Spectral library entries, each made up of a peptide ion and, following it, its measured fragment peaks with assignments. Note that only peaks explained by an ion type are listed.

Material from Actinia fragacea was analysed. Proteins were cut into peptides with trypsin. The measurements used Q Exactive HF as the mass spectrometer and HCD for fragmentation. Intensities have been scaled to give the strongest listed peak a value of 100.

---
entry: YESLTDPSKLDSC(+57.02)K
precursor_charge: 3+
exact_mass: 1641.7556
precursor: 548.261
ions:
  102.056: 8  # imm E
  129.103: 20  # y1-H2O
  130.087: 7  # y1-NH3
  133.043: 3  # imm C(cam)
  136.076: 100  # imm Y
  147.113: 12  # y1
  173.129: 28  # int(SL-CO)
  185.092: 4  # int(PS)
  189.087: 3  # int(ES-CO)
  199.072: 13  # int(ES-H2O)
  201.124: 20  # int(SL)
  215.139: 5  # int(LT)
  217.082: 6  # int(ES)
  265.119: 40  # a2
  293.114: 13  # b2
  307.144: 4  # y2
  313.188: 4  # int(PSK)
  362.135: 3  # b3-H2O
  394.176: 10  # y3
  467.737: 22  # y8^2+
  509.203: 7  # y4
  541.299: 5  # int(PSKLD)
  575.774: 6  # y10^2+
  622.287: 9  # y5
  675.831: 9  # y12^2+
  750.382: 3  # y6
  837.414: 6  # y7
  934.464: 23  # y8
  1049.495: 5  # y9
  1150.542: 7  # y10
Probability correct: 99%